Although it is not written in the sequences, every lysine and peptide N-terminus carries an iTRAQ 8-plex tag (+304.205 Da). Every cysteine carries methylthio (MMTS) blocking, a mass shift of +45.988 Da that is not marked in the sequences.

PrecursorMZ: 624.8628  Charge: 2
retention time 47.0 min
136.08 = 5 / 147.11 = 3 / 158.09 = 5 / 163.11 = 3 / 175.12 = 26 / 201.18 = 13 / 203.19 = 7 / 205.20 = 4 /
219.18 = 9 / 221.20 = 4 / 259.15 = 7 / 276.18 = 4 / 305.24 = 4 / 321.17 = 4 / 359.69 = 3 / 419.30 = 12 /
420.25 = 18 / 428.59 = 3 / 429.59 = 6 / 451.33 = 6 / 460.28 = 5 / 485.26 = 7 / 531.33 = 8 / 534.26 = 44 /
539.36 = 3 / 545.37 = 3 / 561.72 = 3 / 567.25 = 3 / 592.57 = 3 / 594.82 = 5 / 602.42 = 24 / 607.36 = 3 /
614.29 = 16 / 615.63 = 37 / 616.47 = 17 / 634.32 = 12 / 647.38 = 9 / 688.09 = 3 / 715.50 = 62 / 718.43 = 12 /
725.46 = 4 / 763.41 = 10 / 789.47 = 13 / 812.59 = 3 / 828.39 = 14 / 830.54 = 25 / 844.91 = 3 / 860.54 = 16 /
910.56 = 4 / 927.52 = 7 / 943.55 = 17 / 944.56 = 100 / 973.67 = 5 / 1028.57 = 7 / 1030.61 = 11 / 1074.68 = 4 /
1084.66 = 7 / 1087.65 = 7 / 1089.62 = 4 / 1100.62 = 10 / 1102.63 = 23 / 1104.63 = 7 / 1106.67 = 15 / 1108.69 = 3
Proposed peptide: NDIAAAITR 0.99
Theoretical neutral mass: 1247.7141 Da
Error: -2.4 ppm
Matched intensity: 43%
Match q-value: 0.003
Order taken from the database: none
Peak assignments: 158.09: y1-NH3 | 175.12: y1 | 259.15: y2-NH3 | 276.18: y2 | 419.30: b1 | 460.28: y4 | 531.33: y5 | 534.26: b2 | 602.42: y6 | 615.63: precursor-H2O²⁺ | 647.38: b3 | 715.50: y7 | 718.43: b4 | 789.47: b5 | 812.59: y8-H2O | 830.54: y8 | 860.54: b6 | 973.67: b7 | 1074.68: b8

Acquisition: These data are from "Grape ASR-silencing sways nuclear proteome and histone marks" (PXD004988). The biological material was derived from Vitis vinifera. Nuclei isolated; sequential NaCl, H2SO4 and SDS nuclear protein extraction; trypsin digestion; iTRAQ 8-plex labelling; SCX fractionation into 8 master fractions; nano-LC C18 on LTQ-Orbitrap Velos with CID and HCD data-dependent acquisition. Sample conditions: strain: 41B embryogenic cell line; material: nuclei of embryogenic suspension cells; medium: half-strength MS medium with glycerol, maltose and naphthoxyacetic acid; extract: NaCl fraction (nucleosolic proteins); itraq mix: wild type (4 channels) and VvMSA-RNAi (4 channels). Proteolysis was carried out with trypsin. Spectra were acquired on LTQ Orbitrap Velos. Expect fragment mass errors of up to 0.5 m/z.